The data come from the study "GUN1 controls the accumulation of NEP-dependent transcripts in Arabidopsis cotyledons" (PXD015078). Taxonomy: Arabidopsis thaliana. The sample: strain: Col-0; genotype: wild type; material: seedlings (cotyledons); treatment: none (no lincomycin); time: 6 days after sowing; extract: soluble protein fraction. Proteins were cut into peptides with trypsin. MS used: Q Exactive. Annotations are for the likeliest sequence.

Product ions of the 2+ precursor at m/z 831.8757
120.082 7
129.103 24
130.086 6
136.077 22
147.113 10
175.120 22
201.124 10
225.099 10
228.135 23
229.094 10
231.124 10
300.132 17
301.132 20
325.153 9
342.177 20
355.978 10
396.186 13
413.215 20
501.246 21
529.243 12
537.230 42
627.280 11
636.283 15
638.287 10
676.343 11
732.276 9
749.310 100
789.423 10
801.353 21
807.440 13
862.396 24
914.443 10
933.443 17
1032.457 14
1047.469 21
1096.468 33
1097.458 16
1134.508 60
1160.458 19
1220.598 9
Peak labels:
| m/z | ion |
|---|---|
| 175.120 | y1+ |
| 537.230 | y4+ |
| 749.310 | y6+ |
| 862.396 | y7+ |
| 1047.469 | y9+ |
| 1134.508 | y10+ |
| 636.283 | y11++ |
| 529.243 | b4+ |
| 801.353 | b7+ |
| 914.443 | b8+ |
| 627.280 | y11-H2O++ |
| 201.124 | a2+ |
| 501.246 | a4+ |
| 225.099 | int HS |
| 301.132 | int YH |
| 136.077 | Y immonium |
Assignment: IDYHSNAIPDMAC(cam)R (high)
Mods: carbamidomethylation on C13
Theoretical neutral mass: 1661.7290 Da
Matched intensity: 55%
Measured neutral mass: 1661.737 Da
Residues whose order the peaks leave open: I1-Y3, N6-A7, P9-D10, M11-C13